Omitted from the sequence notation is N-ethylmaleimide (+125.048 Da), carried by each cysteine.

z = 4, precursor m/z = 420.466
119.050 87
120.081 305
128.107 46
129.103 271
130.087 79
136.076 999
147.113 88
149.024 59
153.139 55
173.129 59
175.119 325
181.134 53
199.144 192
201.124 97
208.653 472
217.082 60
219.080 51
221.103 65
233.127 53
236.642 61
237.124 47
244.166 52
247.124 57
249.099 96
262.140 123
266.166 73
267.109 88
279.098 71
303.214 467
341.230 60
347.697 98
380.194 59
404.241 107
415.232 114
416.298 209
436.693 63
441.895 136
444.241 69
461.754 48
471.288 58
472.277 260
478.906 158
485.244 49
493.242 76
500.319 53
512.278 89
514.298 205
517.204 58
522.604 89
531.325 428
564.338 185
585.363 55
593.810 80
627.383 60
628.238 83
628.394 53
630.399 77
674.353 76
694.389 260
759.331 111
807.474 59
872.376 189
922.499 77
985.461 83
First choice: (ac)-ALEHYTDLYDIKR - 0.80; something else - 0.20
Precursor neutral mass: 1677.835 Da
Annotated peaks:
136.076 → imm. Y
175.119 → y1
199.144 → a2
208.653 → y3++
217.082 → int TD
247.124 → b4++
249.099 → int EH-H2O
266.166 → y4++
267.109 → int EH
279.098 → int YD
303.214 → y2
347.697 → y5++
380.194 → int LEH
404.241 → y6++
416.298 → y3
436.693 → b7++
441.895 → y10+++
461.754 → y7++
493.242 → b4
512.278 → y8++
514.298 → y4-NH3
517.204 → int HYTD
522.604 → y12+++
531.325 → y4
593.810 → y9++
694.389 → y5
807.474 → y6
872.376 → b7
922.499 → y7
985.461 → b8

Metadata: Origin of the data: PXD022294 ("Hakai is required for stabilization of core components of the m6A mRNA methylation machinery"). The sample comes from Drosophila melanogaster. The sample: strain: S2R+; material: cells; genotype: control knockdown (lacZ dsRNA). The sample was digested using trypsin. Which instrument and fragmentation? Q Exactive Plus and HCD.